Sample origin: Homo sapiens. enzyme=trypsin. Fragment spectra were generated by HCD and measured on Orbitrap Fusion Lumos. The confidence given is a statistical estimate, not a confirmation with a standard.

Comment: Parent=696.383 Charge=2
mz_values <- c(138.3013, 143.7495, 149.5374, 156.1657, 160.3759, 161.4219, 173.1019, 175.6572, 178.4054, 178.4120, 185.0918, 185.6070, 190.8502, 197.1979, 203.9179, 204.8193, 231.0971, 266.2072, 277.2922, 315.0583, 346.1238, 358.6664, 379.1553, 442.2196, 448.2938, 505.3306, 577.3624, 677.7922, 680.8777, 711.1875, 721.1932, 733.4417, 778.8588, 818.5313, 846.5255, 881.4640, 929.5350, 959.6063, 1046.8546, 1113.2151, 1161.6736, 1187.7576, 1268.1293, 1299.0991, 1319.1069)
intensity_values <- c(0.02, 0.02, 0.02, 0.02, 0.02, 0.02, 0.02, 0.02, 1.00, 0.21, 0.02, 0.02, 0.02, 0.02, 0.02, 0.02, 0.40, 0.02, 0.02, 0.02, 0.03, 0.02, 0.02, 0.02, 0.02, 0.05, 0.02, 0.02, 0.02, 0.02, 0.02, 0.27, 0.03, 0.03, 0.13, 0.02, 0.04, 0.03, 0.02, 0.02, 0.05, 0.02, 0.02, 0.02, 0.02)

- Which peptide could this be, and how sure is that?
  (+304.21)-SLLDIISDPD
Match confidence: 99%
Other contenders: none

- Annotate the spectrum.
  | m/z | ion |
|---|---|
| 231.0971 | y2 |
| 346.1238 | y3 |
| 505.3306 | b2 |
| 733.4417 | b4 |
| 818.5313 | a5 |
| 846.5255 | b5 |
| 959.6063 | b6 |
| 1161.6736 | b8 |

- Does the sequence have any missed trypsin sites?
  Zero missed sites.